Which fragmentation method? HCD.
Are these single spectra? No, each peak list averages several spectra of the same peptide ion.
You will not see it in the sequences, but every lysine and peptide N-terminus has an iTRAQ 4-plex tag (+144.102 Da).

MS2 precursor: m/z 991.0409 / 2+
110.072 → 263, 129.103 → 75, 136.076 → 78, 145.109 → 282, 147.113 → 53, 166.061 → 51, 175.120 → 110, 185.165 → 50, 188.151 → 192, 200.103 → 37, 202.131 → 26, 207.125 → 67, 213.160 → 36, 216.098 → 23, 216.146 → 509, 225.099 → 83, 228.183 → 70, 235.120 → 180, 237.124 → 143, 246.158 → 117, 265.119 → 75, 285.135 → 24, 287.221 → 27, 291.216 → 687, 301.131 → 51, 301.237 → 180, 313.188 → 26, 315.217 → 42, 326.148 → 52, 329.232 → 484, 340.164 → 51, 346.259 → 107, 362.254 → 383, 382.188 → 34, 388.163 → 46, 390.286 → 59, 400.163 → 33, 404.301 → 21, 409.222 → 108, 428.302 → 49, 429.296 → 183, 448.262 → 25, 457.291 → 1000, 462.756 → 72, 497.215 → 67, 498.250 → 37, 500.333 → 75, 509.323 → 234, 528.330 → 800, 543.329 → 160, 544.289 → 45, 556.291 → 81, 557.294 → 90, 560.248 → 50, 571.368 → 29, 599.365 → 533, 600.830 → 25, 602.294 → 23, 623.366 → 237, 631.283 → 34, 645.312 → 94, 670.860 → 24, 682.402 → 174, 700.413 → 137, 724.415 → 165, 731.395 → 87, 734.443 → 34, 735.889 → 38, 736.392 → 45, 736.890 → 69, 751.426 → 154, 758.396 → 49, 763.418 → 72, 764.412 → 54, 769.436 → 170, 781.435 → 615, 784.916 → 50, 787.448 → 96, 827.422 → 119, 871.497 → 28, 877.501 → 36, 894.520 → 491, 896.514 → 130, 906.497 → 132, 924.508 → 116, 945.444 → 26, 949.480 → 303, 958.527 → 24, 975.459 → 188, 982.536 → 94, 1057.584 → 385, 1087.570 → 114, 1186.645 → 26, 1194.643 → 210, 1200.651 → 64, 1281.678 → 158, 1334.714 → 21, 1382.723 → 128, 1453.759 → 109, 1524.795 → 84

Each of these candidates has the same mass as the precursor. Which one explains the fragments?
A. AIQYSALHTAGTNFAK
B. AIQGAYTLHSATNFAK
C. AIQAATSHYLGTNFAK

C
Matched ions (b and y): 13 for A, 11 for B and 27 for C.

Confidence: almost certain, 99%
Assignments: 110.072: H immonium, 136.076: Y immonium, 145.109: cleaved tag, 188.151: a1, 200.103: internal QA, 216.098: internal TN, 216.146: b1, 225.099: internal SH, 291.216: y1, 301.131: internal HY, 301.237: a2, 313.188: internal IQA, 326.148: internal TSH, 329.232: b2, 362.254: y2, 388.163: internal SHY, 429.296: a3, 457.291: b3, 462.756: b8 2+, 500.333: a4, 509.323: y3, 528.330: b4, 544.289: b9 2+, 571.368: a5, 599.365: b5, 600.830: b10 2+, 623.366: y4, 670.860: b12-H2O 2+, 682.402: b6-H2O, 700.413: b6, 724.415: y5, 736.890: b13 2+, 763.418: y6-H2O, 764.412: y6-NH3, 769.436: b7-H2O, 781.435: y6, 787.448: b7, 877.501: y7-NH3, 894.520: y7, 896.514: a8, 906.497: b8-H2O, 924.508: b8, 982.536: precursor-NH3 2+, 1057.584: y8, 1087.570: b9, 1194.643: y9, 1200.651: b10, 1281.678: y10, 1382.723: y11, 1453.759: y12, 1524.795: y13